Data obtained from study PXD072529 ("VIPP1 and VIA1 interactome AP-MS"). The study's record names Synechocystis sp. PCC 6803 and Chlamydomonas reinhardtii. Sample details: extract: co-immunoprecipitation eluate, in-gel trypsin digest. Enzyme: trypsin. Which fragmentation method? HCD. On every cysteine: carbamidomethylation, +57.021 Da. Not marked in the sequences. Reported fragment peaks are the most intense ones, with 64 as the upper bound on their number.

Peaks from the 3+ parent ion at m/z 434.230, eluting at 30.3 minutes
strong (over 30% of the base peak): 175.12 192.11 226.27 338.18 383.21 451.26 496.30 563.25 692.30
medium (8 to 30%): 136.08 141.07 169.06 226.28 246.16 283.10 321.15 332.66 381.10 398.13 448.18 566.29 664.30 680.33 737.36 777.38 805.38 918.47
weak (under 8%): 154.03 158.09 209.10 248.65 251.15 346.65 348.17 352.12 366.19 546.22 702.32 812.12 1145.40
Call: YRENELLHAR 0.99
PTMs: none | Calculated mass: 1299.6684 Da | Share of listed intensity explained: 60% | Bond coverage: 6 of 9 | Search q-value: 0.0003 | Protein: Chlorophyll a-b binding protein, chloroplastic (lhcb5, Q9FEK6) | Residues: 100-109 | Taxon: Chlamydomonas reinhardtii | Order not fixed by the main ion series: Y1-N4
Peak identities: Imm-Y 136.08, y1-NH3 158.09, y1 175.12, y3(2+) 192.11, int(HA) 209.10, y2 246.16, y4(2+) 248.65, int(LH) 251.15, b5(2+) 346.65, y3-NH3 366.19, y3 383.21, y4 496.30, b4-NH3 546.22, b4 563.25, a5 664.30, b5 692.30, a6 777.38, b6 805.38, b7 918.47